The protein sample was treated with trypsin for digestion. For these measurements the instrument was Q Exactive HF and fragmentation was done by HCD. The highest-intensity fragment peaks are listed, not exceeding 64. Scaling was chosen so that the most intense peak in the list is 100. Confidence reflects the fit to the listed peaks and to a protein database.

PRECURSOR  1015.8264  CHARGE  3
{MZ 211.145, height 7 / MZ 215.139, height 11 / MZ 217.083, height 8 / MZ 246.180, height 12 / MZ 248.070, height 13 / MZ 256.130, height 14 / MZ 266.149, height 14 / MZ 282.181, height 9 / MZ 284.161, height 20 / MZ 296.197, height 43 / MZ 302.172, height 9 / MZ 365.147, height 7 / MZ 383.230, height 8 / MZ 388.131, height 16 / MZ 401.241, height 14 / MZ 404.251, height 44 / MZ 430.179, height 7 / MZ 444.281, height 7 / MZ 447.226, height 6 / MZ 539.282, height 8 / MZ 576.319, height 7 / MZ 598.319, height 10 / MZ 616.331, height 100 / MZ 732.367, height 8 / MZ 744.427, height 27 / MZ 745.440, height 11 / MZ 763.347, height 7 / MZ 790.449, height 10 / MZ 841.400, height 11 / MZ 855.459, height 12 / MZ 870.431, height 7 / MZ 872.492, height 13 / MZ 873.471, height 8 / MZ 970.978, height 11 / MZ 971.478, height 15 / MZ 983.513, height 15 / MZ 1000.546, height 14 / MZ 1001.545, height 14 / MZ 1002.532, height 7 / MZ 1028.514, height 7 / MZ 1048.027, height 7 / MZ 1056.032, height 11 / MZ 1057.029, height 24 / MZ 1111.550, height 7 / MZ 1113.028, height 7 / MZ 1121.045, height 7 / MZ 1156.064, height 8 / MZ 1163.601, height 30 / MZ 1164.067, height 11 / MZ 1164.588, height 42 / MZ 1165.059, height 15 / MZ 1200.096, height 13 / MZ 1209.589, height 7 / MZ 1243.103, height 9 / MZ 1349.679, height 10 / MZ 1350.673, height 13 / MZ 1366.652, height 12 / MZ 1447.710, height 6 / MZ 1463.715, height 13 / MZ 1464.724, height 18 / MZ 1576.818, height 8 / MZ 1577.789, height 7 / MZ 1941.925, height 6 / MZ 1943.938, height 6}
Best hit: VTISC[+57.0215]SASQ[+0.9840]GISNYLNWYQQKPDGTVK
Probability correct: 70%
Also possible: VTISC[+57.0215]SASQGISN[+0.9840]YLNWYQQKPDGTVK [20%]
Ion assignments (best match): 215.14 [internal-TI], 217.08 [internal-SQ[+0.9840]], 246.18 [y2], 248.07 [internal-SC[+57.0215]], 284.16 [internal-TIS-H2O], 296.20 [b3-H2O], 302.17 [internal-TIS], 365.15 [internal-SNY], 383.23 [b4-H2O], 401.24 [b4], 404.25 [y4], 598.32 [y6-H2O], 616.33 [y6], 732.37 [y12^2], 744.43 [y7], 855.46 [y8-NH3], 870.43 [y14^2], 872.49 [y8], 970.98 [y16^2], 971.48 [y16^2 M+1], 983.51 [y9-NH3], 1000.55 [y9], 1001.55 [y9 M+1], 1056.03 [y18^2], 1111.55 [y19-H2O^2], 1163.60 [y10], 1164.07 [y20^2], 1243.10 [y22^2], 1349.68 [y11], 1350.67 [y11 M+1], 1366.65 [y24^2], 1463.72 [y12], 1464.72 [y26-H2O^2], 1576.82 [y13]